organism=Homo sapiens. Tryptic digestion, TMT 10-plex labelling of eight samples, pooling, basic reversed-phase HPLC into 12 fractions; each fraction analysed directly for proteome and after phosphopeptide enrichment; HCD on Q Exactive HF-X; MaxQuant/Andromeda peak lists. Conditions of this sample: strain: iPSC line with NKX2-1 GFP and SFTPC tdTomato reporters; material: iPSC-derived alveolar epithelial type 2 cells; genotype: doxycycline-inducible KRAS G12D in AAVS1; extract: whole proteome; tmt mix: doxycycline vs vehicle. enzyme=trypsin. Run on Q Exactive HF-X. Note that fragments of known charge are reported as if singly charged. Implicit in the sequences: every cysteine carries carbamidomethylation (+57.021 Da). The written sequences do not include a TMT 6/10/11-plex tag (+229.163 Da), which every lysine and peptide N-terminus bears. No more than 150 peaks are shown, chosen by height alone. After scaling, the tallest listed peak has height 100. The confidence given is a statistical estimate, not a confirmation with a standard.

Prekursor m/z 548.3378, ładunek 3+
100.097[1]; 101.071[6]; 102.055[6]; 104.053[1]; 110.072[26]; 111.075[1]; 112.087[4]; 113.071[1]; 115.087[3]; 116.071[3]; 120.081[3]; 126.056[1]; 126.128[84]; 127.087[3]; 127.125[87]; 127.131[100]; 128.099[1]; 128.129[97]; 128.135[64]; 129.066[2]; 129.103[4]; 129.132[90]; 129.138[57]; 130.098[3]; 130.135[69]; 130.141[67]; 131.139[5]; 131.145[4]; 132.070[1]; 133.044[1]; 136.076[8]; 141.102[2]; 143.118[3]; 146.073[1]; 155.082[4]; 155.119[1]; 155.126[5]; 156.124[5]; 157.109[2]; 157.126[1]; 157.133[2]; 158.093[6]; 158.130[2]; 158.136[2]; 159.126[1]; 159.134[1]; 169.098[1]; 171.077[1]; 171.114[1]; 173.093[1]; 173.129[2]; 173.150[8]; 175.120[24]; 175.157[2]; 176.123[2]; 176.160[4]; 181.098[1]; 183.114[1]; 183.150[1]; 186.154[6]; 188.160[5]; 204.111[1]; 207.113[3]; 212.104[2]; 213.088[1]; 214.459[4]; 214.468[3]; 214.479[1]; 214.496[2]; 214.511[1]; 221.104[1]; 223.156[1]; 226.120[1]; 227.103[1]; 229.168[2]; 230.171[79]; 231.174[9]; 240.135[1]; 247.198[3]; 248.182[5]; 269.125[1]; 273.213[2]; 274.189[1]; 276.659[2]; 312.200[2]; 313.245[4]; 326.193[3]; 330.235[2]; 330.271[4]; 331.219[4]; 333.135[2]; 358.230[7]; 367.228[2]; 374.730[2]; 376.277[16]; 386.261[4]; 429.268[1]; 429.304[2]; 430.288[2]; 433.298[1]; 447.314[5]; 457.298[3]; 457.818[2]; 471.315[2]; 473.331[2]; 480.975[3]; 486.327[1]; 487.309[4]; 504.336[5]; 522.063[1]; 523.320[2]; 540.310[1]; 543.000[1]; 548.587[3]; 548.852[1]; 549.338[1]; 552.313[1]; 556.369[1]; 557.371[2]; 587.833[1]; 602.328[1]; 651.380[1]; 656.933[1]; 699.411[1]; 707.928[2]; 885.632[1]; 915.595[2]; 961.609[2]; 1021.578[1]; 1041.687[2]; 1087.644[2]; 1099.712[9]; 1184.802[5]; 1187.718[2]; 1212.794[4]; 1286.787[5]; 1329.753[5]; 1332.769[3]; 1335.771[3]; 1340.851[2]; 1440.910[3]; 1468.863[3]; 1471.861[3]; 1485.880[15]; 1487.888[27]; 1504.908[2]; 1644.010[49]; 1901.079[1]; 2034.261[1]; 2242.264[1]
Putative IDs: {"QVVKQGLQER": "very likely, 90%"}
Modified residues: only the fixed ones; Monoisotopic mass: 1641.9932 Da; Error: -1.0 ppm; Intensity explained: 68%; Backbone bonds with an ion: 5 of 9; Organism: Homo sapiens; Observed mass: 1641.992 Da
Matched peaks: 127.13 is tag reporter; 128.13 is tag reporter; 129.13 is tag reporter; 127.13 is tag reporter; 126.13 is tag reporter; 230.17 is intact tag; 130.14 is tag reporter; 130.14 is tag reporter; 128.14 is tag reporter; 129.14 is tag reporter; 175.12 is y1; 231.17 is intact tag+i; 358.23 is b1; 101.07 is Imm-Q; 158.09 is y1-NH3; 102.06 is Imm-E; 131.14 is tag reporter; 131.15 is tag reporter; 112.09 is Imm-R-NH3; 457.30 is b2; 330.24 is a1; 176.12 is y1+i; 1087.64 is y7; 157.11 is y1-H2O; 1041.69 is b5; 429.30 is a2; 602.33 is y5; 556.37 is b3; 429.27 is y9^3